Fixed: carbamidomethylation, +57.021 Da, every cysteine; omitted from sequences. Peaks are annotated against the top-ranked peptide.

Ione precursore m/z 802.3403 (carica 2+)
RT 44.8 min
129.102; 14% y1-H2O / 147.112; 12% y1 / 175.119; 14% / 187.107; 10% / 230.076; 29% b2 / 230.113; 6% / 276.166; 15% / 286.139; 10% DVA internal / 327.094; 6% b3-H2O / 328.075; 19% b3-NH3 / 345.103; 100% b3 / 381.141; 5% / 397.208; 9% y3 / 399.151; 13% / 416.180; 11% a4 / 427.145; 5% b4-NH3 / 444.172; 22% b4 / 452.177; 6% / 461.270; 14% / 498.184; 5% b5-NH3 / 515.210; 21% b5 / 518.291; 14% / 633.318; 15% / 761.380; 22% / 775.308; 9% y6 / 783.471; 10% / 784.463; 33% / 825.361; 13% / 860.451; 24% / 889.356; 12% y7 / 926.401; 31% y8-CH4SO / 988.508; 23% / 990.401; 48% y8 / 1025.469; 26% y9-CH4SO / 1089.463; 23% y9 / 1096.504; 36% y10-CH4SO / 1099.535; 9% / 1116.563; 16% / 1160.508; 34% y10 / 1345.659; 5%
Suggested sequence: DNDVAVTNCAM(ox)SYK, confident, 99%
Calculated mass: 1602.6654 Da
Bond coverage: 9 of 13
Protein: Tenascin-R (Tnr, Q8BYI9)
Location: 1282-1295
Precursor neutral mass: 1602.666 Da
Order taken from the database: D1-N2, C9-M11, S12-Y13

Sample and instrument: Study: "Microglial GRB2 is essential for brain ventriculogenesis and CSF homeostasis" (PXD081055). The analysed material came from Mus musculus. Experimental condition: material: whole brain; genotype: wild type (Grb2 fl/fl control). Cleaved with trypsin. The peptide ions were fragmented by HCD; the mass spectrometer was Q Exactive Plus.